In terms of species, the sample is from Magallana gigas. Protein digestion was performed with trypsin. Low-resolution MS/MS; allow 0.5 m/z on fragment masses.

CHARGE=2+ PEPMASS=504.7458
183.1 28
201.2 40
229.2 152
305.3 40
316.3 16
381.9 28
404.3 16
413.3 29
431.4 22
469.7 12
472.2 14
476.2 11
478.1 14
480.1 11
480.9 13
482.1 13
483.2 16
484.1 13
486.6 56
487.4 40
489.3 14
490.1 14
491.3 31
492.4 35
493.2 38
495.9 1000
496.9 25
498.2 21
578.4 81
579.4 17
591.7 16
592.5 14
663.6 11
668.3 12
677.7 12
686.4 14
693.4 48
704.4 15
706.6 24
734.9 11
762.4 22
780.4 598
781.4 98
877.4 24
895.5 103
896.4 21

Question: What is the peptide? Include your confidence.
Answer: IDSDSSVSAK [99%]

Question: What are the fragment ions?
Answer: 229.2 b2; 305.3 y3; 381.9 y8-H2O²⁺; 404.3 y4; 413.3 b4-H2O; 431.4 b4; 491.3 y5; 495.9 parent-H2O²⁺; 578.4 y6; 579.4 y6 iso1; 693.4 y7; 762.4 y8-H2O; 780.4 y8; 781.4 y8 iso1; 877.4 y9-H2O; 895.5 y9; 896.4 y9 iso1

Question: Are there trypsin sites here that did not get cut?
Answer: No.

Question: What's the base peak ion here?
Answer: The annotation at m/z 495.9 is parent-H2O²⁺, which stands for the whole peptide after loss of water.

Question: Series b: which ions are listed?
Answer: b2 and b4.

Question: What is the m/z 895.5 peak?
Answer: The peak at m/z 895.5 is y9: the last 9 residues (DSDSSVSAK), charge 1+.